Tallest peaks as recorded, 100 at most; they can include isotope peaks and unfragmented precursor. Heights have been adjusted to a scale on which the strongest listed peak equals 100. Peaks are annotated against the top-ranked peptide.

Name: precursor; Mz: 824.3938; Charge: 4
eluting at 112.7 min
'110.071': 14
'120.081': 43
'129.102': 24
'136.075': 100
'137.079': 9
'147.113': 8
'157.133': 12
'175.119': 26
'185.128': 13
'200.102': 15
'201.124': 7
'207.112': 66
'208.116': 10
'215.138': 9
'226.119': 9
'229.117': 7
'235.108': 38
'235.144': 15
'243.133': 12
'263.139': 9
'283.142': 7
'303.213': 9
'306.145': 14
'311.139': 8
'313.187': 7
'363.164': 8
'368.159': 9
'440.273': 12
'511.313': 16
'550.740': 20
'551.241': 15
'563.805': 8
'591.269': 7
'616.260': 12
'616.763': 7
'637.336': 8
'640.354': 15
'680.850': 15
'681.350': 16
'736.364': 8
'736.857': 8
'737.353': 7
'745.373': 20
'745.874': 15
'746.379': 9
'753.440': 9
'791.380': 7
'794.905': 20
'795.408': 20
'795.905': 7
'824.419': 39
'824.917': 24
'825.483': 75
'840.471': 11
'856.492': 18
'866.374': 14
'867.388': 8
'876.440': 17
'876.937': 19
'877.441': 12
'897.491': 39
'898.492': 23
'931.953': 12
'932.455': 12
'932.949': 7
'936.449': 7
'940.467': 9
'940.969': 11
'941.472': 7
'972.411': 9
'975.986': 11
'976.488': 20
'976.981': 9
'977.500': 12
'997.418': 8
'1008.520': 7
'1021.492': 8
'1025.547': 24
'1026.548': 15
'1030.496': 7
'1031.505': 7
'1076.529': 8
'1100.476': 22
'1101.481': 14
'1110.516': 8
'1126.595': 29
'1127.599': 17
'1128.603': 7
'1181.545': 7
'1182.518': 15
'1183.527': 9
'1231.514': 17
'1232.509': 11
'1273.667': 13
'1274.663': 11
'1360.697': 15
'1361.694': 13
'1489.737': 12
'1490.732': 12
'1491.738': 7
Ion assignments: y1 +R = 175.119, y2 +K = 303.213, y3 +H = 440.273, y4 +A = 511.313, y5 +E = 640.354, y6 +I = 753.440, y7 +S = 840.471, y8 +G = 897.491, y9 +Q = 1025.547, y10 +T = 1126.595, y10^2+ = 563.805, y11 +F = 1273.667, y11^2+ = 637.336, y12 +S = 1360.697, y12^2+ = 680.850, y13 +E = 1489.737, y13^2+ = 745.373, y14^2+ +V = 794.905, y15^2+ +Y = 876.440, y16^2+ +Q = 940.467, y17^2+ +A = 975.986, b2 +AY = 235.108, b3 +A = 306.145, b9 = 972.411, b10 +Q = 1100.476, b10^2+ = 550.740, b11 +M = 1231.514, b11^2+ = 616.260, y9-NH3 = 1008.520, y13-H2O^2+ = 736.364, y13-NH3^2+ = 736.857, y16-NH3^2+ = 931.953, a2 = 207.112, int. LA-CO = 157.133, int. LA = 185.128, int. AQ = 200.102, int. SI = 201.124, int. IE-CO = 215.138, int. VE = 229.117, int. YV-CO = 235.144, int. IE = 243.133, int. YV = 263.139, int. LAQ = 313.187, int. AQY = 363.164, H immonium = 110.071, F immonium = 120.081, Y immonium = 136.075, Y immonium iso1 = 137.079, a2 iso1 = 208.116, b10^2+ iso1 = 551.241, b11^2+ iso1 = 616.763, y12^2+ iso1 = 681.350, y13-NH3^2+ iso1 = 737.353, y13^2+ iso1 = 745.874, y13^2+ iso2 = 746.379, y14^2+ iso1 = 795.408, y14^2+ iso2 = 795.905, y15^2+ iso1 = 876.937, y15^2+ iso2 = 877.441, y8 iso1 = 898.492, y16-NH3^2+ iso1 = 932.455, y16-NH3^2+ iso2 = 932.949, y16^2+ iso1 = 940.969, y16^2+ iso2 = 941.472, y17^2+ iso1 = 976.488, y9 iso1 = 1026.548, b10 iso1 = 1101.481, y10 iso1 = 1127.599, y10 iso2 = 1128.603, b11 iso1 = 1232.509, y11 iso1 = 1274.663, y12 iso1 = 1361.694, y13 iso1 = 1490.732, y13 iso2 = 1491.738
Best hit: AYAANSHQEQMLAQYVESFTQGSIEAHKR
Certainty: 99%
Modified residues: none | Mass error: -1.9 ppm | Intensity explained: 77% | Bonds covered: 22 of 28 | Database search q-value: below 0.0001 | Neutral mass: 3293.546 Da | Stretches of unproven order: A1-Y2, A4-E9

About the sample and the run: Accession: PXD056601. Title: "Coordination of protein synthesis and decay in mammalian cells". Species: Mus musculus. Proteolysis was carried out with trypsin. The measurements used Orbitrap Exploris 480 as the mass spectrometer and HCD for fragmentation.